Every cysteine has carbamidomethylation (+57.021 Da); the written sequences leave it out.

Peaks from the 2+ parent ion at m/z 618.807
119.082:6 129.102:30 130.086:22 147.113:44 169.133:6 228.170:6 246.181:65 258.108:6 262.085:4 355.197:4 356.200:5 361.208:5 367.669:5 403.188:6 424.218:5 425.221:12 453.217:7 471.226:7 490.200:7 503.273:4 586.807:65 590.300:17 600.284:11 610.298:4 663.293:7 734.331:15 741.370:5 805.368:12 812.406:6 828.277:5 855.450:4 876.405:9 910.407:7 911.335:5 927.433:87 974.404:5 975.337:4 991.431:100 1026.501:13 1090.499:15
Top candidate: RMM(ox)EVAAADVK (confidence 60%); or RM(ox)MEVAAADVK (confidence 40%)
The fragments leave the site open.
From protein: Cytosolic non-specific dipeptidase (CNDP2, Q96KP4) | Location: 43-53 | Protein's organism: Homo sapiens | Measured neutral mass: 1235.599 Da
Matched peaks for the leading candidate: 129.102 y1-H2O | 130.086 y1-NH3 | 147.113 y1 | 228.170 y2-H2O | 246.181 y2 | 258.108 internal-AAD | 361.208 y3 | 367.669 b6++ | 403.188 b7++ | 586.807 parent-CH4SO++ | 610.298 parent-NH3++ | 663.293 b5 | 734.331 b6 | 741.370 b7-CH4SO | 805.368 b7 | 812.406 b8-CH4SO | 876.405 b8 | 927.433 b9-CH4SO | 974.404 b9-NH3 | 991.431 b9 | 1026.501 b10-CH4SO | 1090.499 b10

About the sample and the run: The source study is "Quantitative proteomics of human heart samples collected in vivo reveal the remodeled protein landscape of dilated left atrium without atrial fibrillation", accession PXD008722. The sample was taken from Homo sapiens. Sample conditions: material: right atrium biopsy; clinical group: mitral valve regurgitation; fraction: 12. enzyme=trypsin. The instrument in this experiment was Q Exactive; ions were fragmented by HCD.